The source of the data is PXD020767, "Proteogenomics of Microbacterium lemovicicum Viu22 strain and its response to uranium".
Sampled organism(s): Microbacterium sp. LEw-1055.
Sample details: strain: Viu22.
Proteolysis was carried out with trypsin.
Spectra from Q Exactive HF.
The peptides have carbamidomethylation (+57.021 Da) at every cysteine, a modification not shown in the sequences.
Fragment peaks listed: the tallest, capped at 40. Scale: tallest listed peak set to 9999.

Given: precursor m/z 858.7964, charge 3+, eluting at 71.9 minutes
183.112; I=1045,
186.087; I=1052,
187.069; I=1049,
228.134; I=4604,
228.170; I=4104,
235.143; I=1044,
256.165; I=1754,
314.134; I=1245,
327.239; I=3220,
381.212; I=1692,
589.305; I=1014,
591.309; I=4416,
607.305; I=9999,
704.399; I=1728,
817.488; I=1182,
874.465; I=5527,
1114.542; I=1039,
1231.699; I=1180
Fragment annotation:
int(GE)	187.069
int(NI)	228.134
b2	228.170
int(PES)	314.134
b3	327.239
y3	381.212
y5	607.305
y8	874.465
y10-NH3	1114.542
Sequence: VKVYEAIVKGENIQEPGIPESFK - 60%